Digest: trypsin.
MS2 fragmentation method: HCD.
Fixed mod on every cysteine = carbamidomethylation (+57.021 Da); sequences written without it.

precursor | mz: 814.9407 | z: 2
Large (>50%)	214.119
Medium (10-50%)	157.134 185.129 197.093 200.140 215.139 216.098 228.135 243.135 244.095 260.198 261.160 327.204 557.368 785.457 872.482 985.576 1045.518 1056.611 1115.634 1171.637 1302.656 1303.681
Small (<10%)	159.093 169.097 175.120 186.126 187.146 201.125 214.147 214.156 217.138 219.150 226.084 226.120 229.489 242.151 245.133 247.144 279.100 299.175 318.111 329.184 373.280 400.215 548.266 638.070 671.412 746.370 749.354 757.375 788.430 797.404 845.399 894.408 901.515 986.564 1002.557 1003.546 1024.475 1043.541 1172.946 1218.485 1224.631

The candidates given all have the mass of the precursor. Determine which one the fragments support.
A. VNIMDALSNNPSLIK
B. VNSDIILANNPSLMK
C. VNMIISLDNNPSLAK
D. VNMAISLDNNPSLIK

It's A: VNIMDALSNNPSLIK. Series b and y, matched ions: 11 for A, 1 for B, 2 for C and 6 for D.

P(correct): 99%
Fragment assignments: 157.134 is internal AL-28, 185.129 is internal AL, 186.126 is a2, 197.093 is b2-17, 200.140 is internal NI-28, 201.125 is internal LS, 214.119 is b2, 217.138 is internal IM-28, 228.135 is internal NI, 245.133 is internal IM, 260.198 is y2, 318.111 is internal MDA, 327.204 is b3, 373.280 is y3, 557.368 is y5, 671.412 is y6, 785.457 is y7, 872.482 is y8, 985.576 is y9, 1056.611 is y10, 1171.637 is y11